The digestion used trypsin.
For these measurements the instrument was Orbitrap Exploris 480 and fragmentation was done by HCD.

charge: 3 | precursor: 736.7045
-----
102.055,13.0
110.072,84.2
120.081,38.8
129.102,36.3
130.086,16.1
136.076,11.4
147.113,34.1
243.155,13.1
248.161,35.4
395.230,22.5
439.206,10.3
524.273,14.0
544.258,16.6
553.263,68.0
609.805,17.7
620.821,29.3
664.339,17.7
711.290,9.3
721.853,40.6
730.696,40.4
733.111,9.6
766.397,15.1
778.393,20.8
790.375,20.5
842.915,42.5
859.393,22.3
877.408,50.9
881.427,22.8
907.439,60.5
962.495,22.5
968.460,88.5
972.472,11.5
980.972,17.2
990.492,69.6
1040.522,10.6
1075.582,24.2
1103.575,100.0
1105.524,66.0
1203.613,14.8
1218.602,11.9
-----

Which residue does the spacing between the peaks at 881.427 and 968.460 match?
Difference 87.033, in line with serine (S) (residue mass 87.032).

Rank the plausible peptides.
1) IRDEFESILHSDLEEFTK - 99%

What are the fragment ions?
[(102.055, "E immonium"), (110.072, "H immonium"), (120.081, "F immonium"), (129.102, "y1-H2O"), (130.086, "y1-NH3"), (147.113, "y1"), (248.161, "y2"), (395.230, "y3"), (439.206, "b7^2"), (524.273, "y4"), (544.258, "y9-H2O^2"), (553.263, "y9^2"), (609.805, "y10^2"), (620.821, "b10^2"), (664.339, "b11^2"), (721.853, "b12^2"), (730.696, "precursor-H2O^3"), (766.397, "y6"), (778.393, "b13^2"), (790.375, "b6"), (842.915, "b14^2"), (859.393, "b7-H2O"), (877.408, "b7"), (881.427, "y7"), (907.439, "b15^2"), (962.495, "a8"), (968.460, "y8"), (980.972, "b16^2"), (990.492, "b8"), (1075.582, "a9"), (1103.575, "b9"), (1105.524, "y9"), (1218.602, "y10")]

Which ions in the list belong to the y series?
y1, y2, y3, y4, y6, y7, y8, y9 and y10.

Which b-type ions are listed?
b6, b7, b8, b9, b10, b11, b12, b13, b14, b15 and b16.

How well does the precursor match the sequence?
The computed m/z is 736.6988; the error is therefore +7.7 ppm.

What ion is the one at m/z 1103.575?
m/z 1103.575 is due to b9, that is, the first 9 residues (IRDEFESIL), charge 1+.